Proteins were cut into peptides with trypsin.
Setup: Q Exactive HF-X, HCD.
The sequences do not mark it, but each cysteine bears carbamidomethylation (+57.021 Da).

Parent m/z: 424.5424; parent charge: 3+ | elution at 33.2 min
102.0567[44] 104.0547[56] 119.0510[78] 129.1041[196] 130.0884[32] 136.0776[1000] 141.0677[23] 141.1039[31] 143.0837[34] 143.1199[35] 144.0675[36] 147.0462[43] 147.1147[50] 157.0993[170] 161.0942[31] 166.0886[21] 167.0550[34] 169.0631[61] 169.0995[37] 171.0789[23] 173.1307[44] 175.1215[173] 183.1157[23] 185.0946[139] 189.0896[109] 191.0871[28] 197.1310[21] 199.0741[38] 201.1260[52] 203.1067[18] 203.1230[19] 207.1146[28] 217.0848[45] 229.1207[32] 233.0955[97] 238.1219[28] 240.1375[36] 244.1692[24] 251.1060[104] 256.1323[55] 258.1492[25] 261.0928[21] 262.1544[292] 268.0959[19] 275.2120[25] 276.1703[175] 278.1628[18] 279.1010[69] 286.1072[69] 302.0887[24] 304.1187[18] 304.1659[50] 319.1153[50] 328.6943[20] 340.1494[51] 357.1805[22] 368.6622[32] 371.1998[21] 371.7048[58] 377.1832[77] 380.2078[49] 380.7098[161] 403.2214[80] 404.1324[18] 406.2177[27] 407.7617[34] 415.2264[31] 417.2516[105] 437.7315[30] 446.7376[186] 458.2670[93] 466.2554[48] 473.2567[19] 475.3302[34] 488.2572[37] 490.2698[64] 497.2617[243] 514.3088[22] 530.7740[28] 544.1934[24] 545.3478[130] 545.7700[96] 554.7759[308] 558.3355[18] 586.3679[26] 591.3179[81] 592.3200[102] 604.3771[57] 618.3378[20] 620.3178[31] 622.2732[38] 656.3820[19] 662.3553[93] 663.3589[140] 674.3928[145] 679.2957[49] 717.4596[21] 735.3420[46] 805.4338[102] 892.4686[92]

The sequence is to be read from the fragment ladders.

The precursor m/z of 424.5424 at charge 3+ translates to a neutral mass of 1270.605 Da.

y ions, from the C-terminus, starting at water plus a proton (19.018):
y1 175.1215: +156.1037 = R
y2 304.1659: +129.0444 = E
y3 417.2516: +113.0857 = L/I
y4 545.3478: +128.0962 = K
y5 674.3928: +129.0450 = E
y6 805.4338: +131.0410 = M
y7 892.4686: +87.0348 = S
Beyond the last y ion, up to the whole peptide (MH+): 379.14 = a gap that this step does not resolve

Reading, N- to C-terminus: [379.14]SMEKLER (unresolved stretches are given as masses). L is written for L/I.

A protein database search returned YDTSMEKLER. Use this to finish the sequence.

379.14: YDT, 379.138 by calculation
The whole peptide comes to 1270.586 Da, against 1270.605 measured.

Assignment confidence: very strong
Fragment matches:
175.1215 → y1
304.1659 → y2
417.2516 → y3
545.3478 → y4
674.3928 → y5
805.4338 → y6
403.2214 → y6^2+
892.4686 → y7
446.7376 → y7^2+
497.2617 → y8^2+
554.7759 → y9^2+
279.1010 → b2
656.3820 → y5-18
328.6943 → y5-18^2+
437.7315 → y7-18^2+
488.2572 → y8-18^2+
545.7700 → y9-18^2+
261.0928 → b2-18
251.1060 → a2
161.0942 → internal TS-28
171.0789 → internal TS-18
189.0896 → internal TS
199.0741 → internal DT-18
217.0848 → internal DT
286.1072 → internal DTS-18
304.1187 → internal DTS
102.0567 → imm E
104.0547 → imm M
136.0776 → imm Y
Looks chimeric with: KESIPLESIKK, charge 3, m/z 424.60; its peaks: y1 147.1147, b2 258.1492, y2 275.2120, b4 458.2670, y4 475.3302, y5 604.3771, y6 717.4596